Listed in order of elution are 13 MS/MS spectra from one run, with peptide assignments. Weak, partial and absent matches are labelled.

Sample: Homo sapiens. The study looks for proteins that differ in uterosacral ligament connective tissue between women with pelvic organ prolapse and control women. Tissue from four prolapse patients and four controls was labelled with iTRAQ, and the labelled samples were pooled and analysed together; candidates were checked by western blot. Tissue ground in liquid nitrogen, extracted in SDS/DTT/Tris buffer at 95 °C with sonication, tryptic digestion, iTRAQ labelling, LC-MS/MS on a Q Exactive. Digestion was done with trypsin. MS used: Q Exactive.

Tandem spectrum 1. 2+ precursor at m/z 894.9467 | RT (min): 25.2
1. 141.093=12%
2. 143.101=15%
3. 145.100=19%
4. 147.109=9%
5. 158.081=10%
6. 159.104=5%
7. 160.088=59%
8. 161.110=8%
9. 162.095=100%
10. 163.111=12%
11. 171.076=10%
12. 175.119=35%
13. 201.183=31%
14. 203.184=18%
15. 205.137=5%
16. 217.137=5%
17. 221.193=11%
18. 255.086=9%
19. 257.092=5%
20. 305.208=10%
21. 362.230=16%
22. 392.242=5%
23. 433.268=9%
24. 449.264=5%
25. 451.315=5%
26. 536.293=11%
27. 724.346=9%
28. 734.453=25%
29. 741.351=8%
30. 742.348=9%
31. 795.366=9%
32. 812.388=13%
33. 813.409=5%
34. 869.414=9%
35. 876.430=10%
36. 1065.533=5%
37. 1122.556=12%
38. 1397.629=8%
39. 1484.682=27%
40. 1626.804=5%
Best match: [iTRAQ8plex]-SGSMGPVGPP[Oxidation]GP[Oxidation]AGER
Confidence in the match: 35%
Lower-ranked matches: [iTRAQ8plex]-SGSMGPVGP[Oxidation]P[Oxidation]GPAGER (prob. 35%); anything else (prob. 30%)
Too few site-determining ions to place the modification firmly.
Labelled peaks (top candidate): 175.119 y1, 392.242 b1, 449.264 b2, 536.293 b3, 724.346 b5, 795.366 y8-NH3, 812.388 y8, 869.414 y9, 1065.533 y11, 1122.556 y12, 1397.629 y15

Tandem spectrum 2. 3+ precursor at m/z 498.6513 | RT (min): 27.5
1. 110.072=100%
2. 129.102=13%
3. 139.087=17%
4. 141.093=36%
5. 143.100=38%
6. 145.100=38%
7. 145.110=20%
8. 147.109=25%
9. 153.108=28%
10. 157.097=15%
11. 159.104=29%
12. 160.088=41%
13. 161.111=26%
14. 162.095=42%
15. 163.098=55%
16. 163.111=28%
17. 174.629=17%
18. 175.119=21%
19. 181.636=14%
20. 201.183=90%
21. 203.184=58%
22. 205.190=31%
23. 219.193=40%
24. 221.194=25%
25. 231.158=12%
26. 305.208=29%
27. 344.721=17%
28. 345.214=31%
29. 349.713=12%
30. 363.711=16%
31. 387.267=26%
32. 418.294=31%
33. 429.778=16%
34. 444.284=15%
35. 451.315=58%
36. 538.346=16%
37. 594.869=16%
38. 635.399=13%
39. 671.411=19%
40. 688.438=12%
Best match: [iTRAQ8plex]-RLNIGPSK[iTRAQ8plex] via the M+1 peak
Confidence in the match: 70%
Lower-ranked matches: anything else (prob. 30%)
Labelled peaks: 231.158 b1++, 305.208 whole tag, 344.721 b3++, 429.778 b5++, 451.315 y1, 538.346 y2, 635.399 y3, 671.411 b3-NH3, 688.438 b3

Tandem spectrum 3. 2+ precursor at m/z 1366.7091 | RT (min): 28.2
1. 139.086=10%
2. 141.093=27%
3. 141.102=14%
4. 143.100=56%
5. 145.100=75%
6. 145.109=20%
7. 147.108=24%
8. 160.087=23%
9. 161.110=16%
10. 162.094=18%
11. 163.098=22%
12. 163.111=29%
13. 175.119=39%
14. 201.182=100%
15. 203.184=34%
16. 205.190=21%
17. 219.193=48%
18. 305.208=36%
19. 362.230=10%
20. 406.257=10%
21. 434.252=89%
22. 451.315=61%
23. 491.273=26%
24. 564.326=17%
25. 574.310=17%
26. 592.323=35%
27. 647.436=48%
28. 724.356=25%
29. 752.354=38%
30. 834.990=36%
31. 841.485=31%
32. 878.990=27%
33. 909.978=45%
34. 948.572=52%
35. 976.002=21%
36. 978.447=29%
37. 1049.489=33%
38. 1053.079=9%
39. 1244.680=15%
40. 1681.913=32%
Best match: [iTRAQ8plex]-EGTC[Carbamidomethyl]PEAPTDEC[Carbamidomethyl]K[iTRAQ8plex]PVK[iTRAQ8plex] via the M+2 peak
Confidence in the match: 99%
Lower-ranked matches: nothing close
Labelled peaks: 406.257 a1, 434.252 b1, 451.315 y1, 491.273 b2, 564.326 a3, 574.310 b3-H2O, 592.323 b3, 647.436 y3, 724.356 a4, 752.354 b4, 841.485 y9++, 978.447 b6, 1049.489 b7, 1681.913 y9

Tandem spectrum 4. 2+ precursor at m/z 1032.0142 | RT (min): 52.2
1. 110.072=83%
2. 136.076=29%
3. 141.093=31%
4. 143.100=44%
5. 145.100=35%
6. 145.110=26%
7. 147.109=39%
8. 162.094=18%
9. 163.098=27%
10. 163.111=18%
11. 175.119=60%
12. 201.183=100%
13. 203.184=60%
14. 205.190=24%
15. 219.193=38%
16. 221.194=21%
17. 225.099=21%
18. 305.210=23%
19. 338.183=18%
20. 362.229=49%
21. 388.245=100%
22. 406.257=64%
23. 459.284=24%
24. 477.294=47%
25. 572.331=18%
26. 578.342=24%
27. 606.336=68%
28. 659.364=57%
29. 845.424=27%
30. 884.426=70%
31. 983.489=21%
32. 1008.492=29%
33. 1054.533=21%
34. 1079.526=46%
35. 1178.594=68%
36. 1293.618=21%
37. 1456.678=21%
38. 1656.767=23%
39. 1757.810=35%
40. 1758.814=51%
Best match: [iTRAQ8plex]-TAEYDVAYGESHLFR via the M+1 peak
Confidence in the match: 99%
Lower-ranked matches: nothing close
Labelled peaks: 110.072 imm. H, 136.076 imm. Y, 175.119 y1, 225.099 internal SH, 305.210 whole tag, 338.183 internal SHL, 406.257 b1, 459.284 b2-H2O, 477.294 b2, 572.331 y4, 578.342 a3, 606.336 b3, 659.364 y5, 845.424 y7, 884.426 b5, 983.489 b6, 1008.492 y8, 1054.533 b7, 1079.526 y9, 1178.594 y10, 1293.618 y11, 1456.678 y12, 1656.767 y14

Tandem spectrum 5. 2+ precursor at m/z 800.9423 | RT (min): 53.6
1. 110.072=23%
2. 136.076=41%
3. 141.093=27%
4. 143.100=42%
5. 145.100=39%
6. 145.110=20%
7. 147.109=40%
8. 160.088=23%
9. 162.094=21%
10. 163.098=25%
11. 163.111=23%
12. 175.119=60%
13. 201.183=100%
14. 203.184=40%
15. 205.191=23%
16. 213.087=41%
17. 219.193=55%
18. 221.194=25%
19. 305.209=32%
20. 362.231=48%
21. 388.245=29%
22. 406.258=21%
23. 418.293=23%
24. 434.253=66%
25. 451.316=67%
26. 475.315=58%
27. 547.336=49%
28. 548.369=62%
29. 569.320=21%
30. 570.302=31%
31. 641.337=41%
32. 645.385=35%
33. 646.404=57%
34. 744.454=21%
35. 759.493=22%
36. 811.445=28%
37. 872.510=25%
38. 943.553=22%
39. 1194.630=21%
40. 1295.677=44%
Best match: [iTRAQ8plex]-TYIQC[Carbamidomethyl]IAAISR via the M+1 peak
Confidence in the match: 50%
Lower-ranked matches: anything else (prob. 50%)
Labelled peaks: 136.076 imm. Y, 175.119 y1, 406.258 b1, 569.320 b2, 1194.630 y10

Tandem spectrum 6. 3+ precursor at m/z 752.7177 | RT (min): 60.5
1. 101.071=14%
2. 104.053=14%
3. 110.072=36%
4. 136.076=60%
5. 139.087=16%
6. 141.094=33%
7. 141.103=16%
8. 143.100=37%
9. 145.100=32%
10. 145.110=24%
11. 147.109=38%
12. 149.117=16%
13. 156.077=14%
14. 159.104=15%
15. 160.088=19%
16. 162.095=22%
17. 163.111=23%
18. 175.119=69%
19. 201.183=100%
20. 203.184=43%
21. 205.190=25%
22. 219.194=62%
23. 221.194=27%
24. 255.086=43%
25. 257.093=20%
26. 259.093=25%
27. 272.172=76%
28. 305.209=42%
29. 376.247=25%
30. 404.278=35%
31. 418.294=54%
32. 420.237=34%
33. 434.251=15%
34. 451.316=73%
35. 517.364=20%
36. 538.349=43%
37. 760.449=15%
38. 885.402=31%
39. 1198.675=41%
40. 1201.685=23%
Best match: [iTRAQ8plex]-TC[Carbamidomethyl]GFDFTGAVEDISK[iTRAQ8plex] via the M+1 peak
Confidence in the match: 55%
Lower-ranked matches: anything else (prob. 45%)
Labelled peaks: 451.316 y1, 538.349 y2, 885.402 b5

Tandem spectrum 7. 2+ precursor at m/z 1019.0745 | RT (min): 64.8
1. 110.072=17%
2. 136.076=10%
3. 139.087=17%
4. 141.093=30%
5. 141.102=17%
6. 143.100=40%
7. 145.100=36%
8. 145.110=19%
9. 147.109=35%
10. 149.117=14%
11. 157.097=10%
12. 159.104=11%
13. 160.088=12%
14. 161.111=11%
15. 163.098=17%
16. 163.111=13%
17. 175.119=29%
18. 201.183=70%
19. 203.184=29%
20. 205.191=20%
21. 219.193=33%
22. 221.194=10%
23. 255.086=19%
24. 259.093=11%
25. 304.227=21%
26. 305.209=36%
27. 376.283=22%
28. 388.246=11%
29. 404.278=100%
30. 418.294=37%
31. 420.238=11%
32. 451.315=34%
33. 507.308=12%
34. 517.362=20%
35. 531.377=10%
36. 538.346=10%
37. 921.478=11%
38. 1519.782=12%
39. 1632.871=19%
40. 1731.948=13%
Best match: [iTRAQ8plex]-VIGNQSLVNELAFTAR via the M+1 peak
Confidence in the match: 80%
Lower-ranked matches: anything else (prob. 20%)
Labelled peaks: 175.119 y1, 376.283 a1, 404.278 b1, 517.362 b2, 921.478 y8, 1519.782 y14, 1632.871 y15

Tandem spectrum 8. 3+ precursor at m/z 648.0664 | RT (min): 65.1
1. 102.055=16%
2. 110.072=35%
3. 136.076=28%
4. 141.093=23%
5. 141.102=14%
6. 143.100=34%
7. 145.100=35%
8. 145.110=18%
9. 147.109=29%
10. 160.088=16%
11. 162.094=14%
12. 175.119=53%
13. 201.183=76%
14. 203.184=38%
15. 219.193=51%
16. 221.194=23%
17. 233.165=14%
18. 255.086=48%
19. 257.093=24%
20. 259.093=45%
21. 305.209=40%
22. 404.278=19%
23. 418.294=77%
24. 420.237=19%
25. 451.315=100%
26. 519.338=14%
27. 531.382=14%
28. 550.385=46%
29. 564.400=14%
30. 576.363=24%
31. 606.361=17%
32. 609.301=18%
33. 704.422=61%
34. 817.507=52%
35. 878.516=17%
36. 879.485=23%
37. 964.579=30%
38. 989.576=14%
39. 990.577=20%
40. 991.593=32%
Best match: [iTRAQ8plex]-LTGQLFLGGSIVK[iTRAQ8plex] via the M+1 peak
Confidence in the match: 99%
Lower-ranked matches: nothing close
Labelled peaks: 305.209 whole tag, 418.294 b1, 451.315 y1, 519.338 b2, 550.385 y2, 576.363 b3, 704.422 b4, 817.507 b5, 964.579 b6

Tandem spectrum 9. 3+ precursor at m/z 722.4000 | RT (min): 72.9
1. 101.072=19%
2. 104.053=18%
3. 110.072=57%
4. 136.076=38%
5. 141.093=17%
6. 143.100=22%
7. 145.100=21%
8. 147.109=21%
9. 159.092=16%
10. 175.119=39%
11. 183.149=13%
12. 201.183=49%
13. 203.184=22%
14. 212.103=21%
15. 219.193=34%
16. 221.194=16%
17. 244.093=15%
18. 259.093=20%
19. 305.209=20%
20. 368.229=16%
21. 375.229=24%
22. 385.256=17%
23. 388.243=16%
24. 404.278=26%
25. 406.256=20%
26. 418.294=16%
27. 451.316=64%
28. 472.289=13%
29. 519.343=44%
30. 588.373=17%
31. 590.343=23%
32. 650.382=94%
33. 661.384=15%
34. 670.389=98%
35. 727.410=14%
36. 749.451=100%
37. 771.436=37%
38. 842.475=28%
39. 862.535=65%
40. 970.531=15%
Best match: [iTRAQ8plex]-TIMVLFADQATPTSPIR
Confidence in the match: 99%
Lower-ranked matches: nothing close
Labelled peaks: 101.072 imm. Q, 104.053 imm. M, 175.119 y1, 244.093 internal DQ, 368.229 y3-NH3, 385.256 y3, 406.256 b1, 472.289 y4, 519.343 b2, 650.382 b3, 670.389 y6, 749.451 b4, 771.436 y7, 842.475 y8, 862.535 b5, 970.531 y9

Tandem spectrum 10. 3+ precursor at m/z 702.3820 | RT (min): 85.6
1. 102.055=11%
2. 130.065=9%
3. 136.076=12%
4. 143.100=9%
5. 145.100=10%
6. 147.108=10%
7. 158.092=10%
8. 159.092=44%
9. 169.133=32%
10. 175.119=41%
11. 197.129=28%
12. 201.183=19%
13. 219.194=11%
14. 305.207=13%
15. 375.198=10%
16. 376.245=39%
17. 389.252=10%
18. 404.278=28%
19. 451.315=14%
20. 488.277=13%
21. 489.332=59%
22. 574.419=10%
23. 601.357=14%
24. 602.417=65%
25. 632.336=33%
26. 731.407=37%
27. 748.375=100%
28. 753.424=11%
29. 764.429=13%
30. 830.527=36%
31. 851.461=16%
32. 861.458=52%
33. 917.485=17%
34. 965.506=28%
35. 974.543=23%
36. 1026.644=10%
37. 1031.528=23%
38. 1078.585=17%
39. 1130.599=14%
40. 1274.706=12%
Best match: [iTRAQ8plex]-VNDDIIVNWVNETLR via the M+1 peak
Confidence in the match: 99%
Lower-ranked matches: nothing close
Labelled peaks: 102.055 imm. E, 158.092 y1-NH3, 159.092 imm. W, 175.119 y1, 389.252 y3, 404.278 b1, 632.336 y5, 731.407 y6, 748.375 b4, 861.458 b5, 917.485 y7, 974.543 b6, 1031.528 y8, 1130.599 y9

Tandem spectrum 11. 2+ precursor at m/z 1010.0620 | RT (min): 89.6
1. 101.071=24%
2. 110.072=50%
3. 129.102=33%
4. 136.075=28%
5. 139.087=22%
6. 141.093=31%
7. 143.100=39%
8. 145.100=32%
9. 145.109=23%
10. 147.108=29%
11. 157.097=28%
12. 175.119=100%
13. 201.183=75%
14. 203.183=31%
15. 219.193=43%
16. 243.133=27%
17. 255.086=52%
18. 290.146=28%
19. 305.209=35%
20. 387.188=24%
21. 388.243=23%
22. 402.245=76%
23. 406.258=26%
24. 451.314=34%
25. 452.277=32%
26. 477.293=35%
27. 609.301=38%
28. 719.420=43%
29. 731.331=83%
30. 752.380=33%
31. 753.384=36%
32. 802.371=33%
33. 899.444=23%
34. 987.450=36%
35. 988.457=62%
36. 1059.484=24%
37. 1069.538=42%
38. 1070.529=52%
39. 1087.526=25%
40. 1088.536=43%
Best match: [iTRAQ8plex]-TAIEIVVQMAAAN[Deamidated]GIGR
Confidence in the match: 75%
Lower-ranked matches: anything else (prob. 25%)
Labelled peaks: 101.071 imm. Q, 175.119 y1, 305.209 whole tag, 402.245 y4, 406.258 b1, 477.293 b2, 719.420 b4, 1088.536 y11

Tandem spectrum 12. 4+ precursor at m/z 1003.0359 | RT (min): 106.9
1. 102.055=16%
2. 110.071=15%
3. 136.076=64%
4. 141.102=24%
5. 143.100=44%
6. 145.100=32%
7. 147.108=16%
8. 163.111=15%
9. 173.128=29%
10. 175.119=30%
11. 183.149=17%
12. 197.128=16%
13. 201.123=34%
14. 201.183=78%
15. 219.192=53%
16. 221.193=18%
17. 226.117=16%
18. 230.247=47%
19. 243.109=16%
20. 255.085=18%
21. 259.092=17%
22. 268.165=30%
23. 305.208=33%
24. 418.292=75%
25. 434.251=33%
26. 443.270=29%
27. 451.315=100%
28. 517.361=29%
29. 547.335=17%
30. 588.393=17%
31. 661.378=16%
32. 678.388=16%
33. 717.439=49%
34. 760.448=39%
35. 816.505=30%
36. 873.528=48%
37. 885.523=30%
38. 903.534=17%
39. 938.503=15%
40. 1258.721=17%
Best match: [iTRAQ8plex]-LVAEVSLQNPLPVALEGC[Carbamidomethyl]TFTVEGAGLTEEQK[iTRAQ8plex] via the M+1 peak
Confidence in the match: 85%
Lower-ranked matches: anything else (prob. 15%)
Labelled peaks: 102.055 imm. E, 268.165 internal PVA, 305.208 whole tag, 418.292 b1, 451.315 y1, 517.361 b2, 588.393 b3, 717.439 b4, 816.505 b5, 885.523 b6-H2O, 903.534 b6, 938.503 y5, 1258.721 b9

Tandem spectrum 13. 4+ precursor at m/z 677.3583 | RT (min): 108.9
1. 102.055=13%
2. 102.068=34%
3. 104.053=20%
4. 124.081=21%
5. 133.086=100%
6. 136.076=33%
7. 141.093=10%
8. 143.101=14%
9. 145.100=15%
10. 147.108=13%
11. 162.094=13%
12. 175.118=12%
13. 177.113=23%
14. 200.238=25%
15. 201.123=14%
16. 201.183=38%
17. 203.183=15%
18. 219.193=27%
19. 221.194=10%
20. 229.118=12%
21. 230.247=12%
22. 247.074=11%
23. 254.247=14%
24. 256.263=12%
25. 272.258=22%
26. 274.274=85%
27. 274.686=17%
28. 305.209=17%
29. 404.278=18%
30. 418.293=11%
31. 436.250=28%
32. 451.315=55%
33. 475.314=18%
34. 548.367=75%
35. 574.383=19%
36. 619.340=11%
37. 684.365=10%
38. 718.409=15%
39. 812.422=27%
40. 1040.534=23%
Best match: [iTRAQ8plex]-MFTAGIDLMDMASDILQPK[iTRAQ8plex] via the M+1 peak
Confidence in the match: 90%
Lower-ranked matches: nothing close
Labelled peaks: 104.053 imm. M, 274.686 y2++, 305.209 whole tag, 436.250 b1, 451.315 y1, 548.367 y2, 684.365 b3, 812.422 b5, 1040.534 b7